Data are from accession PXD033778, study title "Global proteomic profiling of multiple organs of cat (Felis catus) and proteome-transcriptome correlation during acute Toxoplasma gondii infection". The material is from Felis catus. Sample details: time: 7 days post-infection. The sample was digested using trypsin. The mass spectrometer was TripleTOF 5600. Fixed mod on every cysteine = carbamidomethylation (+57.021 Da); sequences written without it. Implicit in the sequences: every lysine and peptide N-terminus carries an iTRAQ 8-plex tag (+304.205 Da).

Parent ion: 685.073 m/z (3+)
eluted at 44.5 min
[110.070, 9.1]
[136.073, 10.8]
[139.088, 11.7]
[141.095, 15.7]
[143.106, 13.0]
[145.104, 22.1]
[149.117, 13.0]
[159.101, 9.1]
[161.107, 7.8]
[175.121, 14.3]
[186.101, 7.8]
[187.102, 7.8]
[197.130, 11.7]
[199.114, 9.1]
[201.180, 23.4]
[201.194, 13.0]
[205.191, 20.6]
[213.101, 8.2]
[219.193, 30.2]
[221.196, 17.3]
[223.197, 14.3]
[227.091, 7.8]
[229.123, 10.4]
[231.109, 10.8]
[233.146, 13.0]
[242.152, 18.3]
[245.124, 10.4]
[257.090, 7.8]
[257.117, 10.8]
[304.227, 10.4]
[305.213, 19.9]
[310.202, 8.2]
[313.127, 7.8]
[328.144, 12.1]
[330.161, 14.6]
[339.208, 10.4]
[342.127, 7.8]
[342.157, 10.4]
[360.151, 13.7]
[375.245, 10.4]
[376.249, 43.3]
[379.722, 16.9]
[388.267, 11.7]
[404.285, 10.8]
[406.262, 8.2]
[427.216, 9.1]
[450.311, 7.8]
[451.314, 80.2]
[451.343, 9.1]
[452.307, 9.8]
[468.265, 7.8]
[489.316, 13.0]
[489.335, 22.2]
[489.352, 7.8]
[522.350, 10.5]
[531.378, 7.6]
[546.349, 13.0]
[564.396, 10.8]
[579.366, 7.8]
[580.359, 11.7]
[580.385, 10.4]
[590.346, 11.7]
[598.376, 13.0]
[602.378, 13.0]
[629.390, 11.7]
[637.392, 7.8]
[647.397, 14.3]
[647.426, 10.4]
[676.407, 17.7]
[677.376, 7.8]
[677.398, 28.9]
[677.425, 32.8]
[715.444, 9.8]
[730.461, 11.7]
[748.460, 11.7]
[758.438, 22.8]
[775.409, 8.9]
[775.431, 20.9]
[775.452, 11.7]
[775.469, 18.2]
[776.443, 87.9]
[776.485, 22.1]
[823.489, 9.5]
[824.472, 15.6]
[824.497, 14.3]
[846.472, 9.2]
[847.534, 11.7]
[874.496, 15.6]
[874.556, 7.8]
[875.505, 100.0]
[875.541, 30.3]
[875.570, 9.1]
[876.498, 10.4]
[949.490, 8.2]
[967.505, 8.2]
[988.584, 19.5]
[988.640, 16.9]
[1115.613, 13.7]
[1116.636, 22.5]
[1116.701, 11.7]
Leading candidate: ALGTEVIQLFPEK, very high, 99%
Modifications: only the fixed ones | Calculated monoisotopic mass: 2052.2081 Da | Explained intensity: 33% | Bond coverage: 12 of 12 | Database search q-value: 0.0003 | Neutral mass: 2052.197 Da | Order not shown by the fragments: none
Labelled peaks:
  330.16 internal TEV
  339.21 y3 2+
  376.25 b1
  451.31 y1
  489.34 b2
  546.35 b3
  580.36 y2
  629.39 b4-H2O
  647.40 b4
  677.43 y3
  758.44 b5-H2O
  776.44 b5
  824.47 y4
  875.51 b6
  988.58 b7
  1116.64 b8